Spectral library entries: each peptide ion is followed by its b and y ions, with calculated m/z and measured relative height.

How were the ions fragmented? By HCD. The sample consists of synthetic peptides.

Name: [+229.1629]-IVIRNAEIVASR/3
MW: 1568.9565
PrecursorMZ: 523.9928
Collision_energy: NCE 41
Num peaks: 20
175.119 999 y1
262.151 80 y2
333.188 140 y3
343.254 250 b1
356.258 110 b4^2
413.279 70 b5^2
432.257 230 y4
442.323 280 b2
448.798 60 b6^2
513.319 509 b7^2
545.341 240 y5
555.407 170 b3
569.861 240 b8^2
614.362 100 y11^2
619.395 210 b9^2
654.914 100 b10^2
674.383 140 y6
698.430 80 b11^2
745.420 80 y7
859.463 130 y8

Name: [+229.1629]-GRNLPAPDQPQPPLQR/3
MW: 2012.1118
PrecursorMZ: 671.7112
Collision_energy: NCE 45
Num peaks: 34
175.119 400 y1
222.150 180 b2^2
257.161 50 y4^2
279.172 280 b3^2
287.192 30 b1
303.178 80 y2
305.687 50 y5^2
335.714 110 b4^2
384.240 200 b5^2
416.262 50 y3
418.243 20 y7^2
419.758 220 b6^2
443.293 70 b2
468.285 80 b7^2
513.314 310 y4
525.798 999 b8^2
557.336 100 b3
589.828 260 b9^2
610.367 819 y5
638.354 60 b10^2
670.420 80 b4
702.383 50 b11^2
738.426 60 y6
767.473 60 b5
799.436 10 b13^2
835.478 410 y7
838.510 130 b6
963.537 160 y8
1050.589 320 b8
1078.564 40 y9
1175.617 70 y10
1178.648 50 b9
1246.654 20 y11
1343.707 40 y12

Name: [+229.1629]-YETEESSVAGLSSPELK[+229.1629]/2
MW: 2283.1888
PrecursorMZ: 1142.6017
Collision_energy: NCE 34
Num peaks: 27
376.276 679 y1
393.234 250 b1
489.360 490 y2
522.276 380 b2
618.402 50 y3
623.324 230 b3
715.455 999 y4
752.366 360 b4
802.487 430 y5
881.409 490 b5
889.519 649 y6
968.441 270 b6
1002.603 120 y7
1055.473 350 b7
1059.625 470 y8
1130.662 539 y9
1154.542 350 b8
1225.579 410 b9
1229.730 150 y10
1282.600 290 b10
1316.762 140 y11
1395.684 340 b11
1403.794 230 y12
1482.716 150 b12
1532.837 90 y13
1569.748 90 b13
1661.880 40 y14

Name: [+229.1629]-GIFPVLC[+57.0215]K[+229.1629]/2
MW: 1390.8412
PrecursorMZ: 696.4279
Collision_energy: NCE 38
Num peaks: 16
287.192 390 b1
376.276 280 y1
400.276 849 b2
423.259 60 y5^2
496.794 40 y6^2
536.306 440 y2
547.344 849 b3
644.397 70 b4
649.390 420 y3
743.465 260 b5
748.459 90 y4
845.512 999 y5
856.549 170 b6
992.580 350 y6
1016.580 30 b7
1105.664 30 y7

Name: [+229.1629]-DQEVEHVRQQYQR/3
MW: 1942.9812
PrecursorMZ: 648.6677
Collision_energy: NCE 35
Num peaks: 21
175.119 999 y1
345.197 545 b1
466.241 91 y3
473.256 182 b2
484.238 636 b6^2
489.267 182 y7^2
533.772 91 b7^2
557.797 999 y8^2
594.299 182 y4
602.298 636 b3
611.823 272 b8^2
622.318 91 y9^2
671.852 454 y10^2
675.852 182 b9^2
701.367 363 b4
722.358 272 y5
739.881 363 b10^2
800.403 636 y12^2
821.413 272 b11^2
830.409 999 b5
885.442 636 b12^2

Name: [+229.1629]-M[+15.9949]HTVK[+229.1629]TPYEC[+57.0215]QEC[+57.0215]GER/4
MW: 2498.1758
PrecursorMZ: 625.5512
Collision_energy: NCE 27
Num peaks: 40
175.119 97 y1
257.636 97 b2^2
261.110 64 y4^2
304.162 32 y2
308.160 258 b3^2
325.632 32 y5^2
357.694 97 b4^2
357.884 97 b5^3
361.183 258 y3
389.661 97 y6^2
391.567 387 b6^3
423.918 97 b7^3
469.676 387 y7^2
478.272 516 b8^3
514.265 97 b2
521.214 580 y4
521.286 999 b9^3
534.198 64 y8^2
536.323 226 b5^2
574.630 644 b10^3
586.847 580 b6^2
615.312 64 b3
617.316 774 b11^3
650.256 774 y5
660.330 516 b12^3
662.647 64 y14^3
664.256 226 y10^2
713.674 64 b13^3
716.905 226 b8^2
775.695 32 b15^3
778.315 387 y6
781.426 419 b9^2
861.441 97 b10^2
893.409 161 y12^2
938.345 354 y7
942.943 64 y13^2
989.992 32 b12^2
993.467 32 y14^2
1067.388 161 y8
1327.504 64 y10

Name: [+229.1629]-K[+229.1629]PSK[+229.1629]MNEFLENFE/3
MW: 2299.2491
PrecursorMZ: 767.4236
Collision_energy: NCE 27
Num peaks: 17
148.060 207 y1
294.218 482 b1^2
295.129 827 y2
409.172 172 y3
538.214 69 y4
564.889 69 b4^2
587.428 241 b1
630.409 69 b5^2
651.298 34 y5
687.431 138 b6^2
751.952 379 b7^2
825.486 448 b8^2
857.421 69 y12^2
882.028 551 b9^2
946.550 792 b10^2
1003.571 999 b11^2
1077.105 69 b12^2